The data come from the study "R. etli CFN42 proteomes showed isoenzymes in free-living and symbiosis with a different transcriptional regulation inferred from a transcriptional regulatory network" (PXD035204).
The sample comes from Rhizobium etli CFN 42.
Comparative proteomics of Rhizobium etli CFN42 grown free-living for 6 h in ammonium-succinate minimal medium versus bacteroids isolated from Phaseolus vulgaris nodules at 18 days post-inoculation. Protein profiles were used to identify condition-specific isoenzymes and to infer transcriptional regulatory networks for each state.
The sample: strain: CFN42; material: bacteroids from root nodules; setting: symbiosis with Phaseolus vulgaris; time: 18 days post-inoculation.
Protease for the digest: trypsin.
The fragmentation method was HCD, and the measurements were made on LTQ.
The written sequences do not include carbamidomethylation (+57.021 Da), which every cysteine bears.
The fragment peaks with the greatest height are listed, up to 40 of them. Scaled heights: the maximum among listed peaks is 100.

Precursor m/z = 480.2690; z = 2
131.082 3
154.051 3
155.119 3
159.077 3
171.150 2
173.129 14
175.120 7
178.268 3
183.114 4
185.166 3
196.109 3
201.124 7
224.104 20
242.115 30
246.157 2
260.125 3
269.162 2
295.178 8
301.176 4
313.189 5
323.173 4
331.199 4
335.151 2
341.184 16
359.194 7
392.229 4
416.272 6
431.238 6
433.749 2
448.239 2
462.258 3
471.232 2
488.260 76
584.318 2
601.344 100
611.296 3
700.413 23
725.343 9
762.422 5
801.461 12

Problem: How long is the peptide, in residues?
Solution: It contains 10 residues.

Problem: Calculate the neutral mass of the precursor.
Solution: Computed: 958.523 Da. Method: (m/z − 1.00728) × 2.

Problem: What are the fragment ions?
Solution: 175.120 y1+; 246.157 y2+; 431.238 y4+; 488.260 y5+; 601.344 y6+; 301.176 y6++; 700.413 y7+; 801.461 y8+; 159.077 b2+; 260.125 b3+; 359.194 b4+; 471.232 y5-NH3+; 584.318 y6-NH3+; 392.229 y8-H2O++; 242.115 b3-H2O+; 341.184 b4-H2O+; 131.082 a2+; 331.199 a4+; 173.129 TV-CO internal; 183.114 TV-H2O internal; 201.124 TV internal

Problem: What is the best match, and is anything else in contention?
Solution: GTTVIGNAAR - 0.99

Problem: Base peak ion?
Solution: The m/z 601.344 peak is y6+, meaning the last 6 residues (IGNAAR), charge 1+.

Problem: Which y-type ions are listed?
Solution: y1, y2, y4, y5, y6, y7 and y8.

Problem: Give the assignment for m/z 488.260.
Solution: m/z 488.260, ion y5+, the last 5 residues (GNAAR), charge 1+.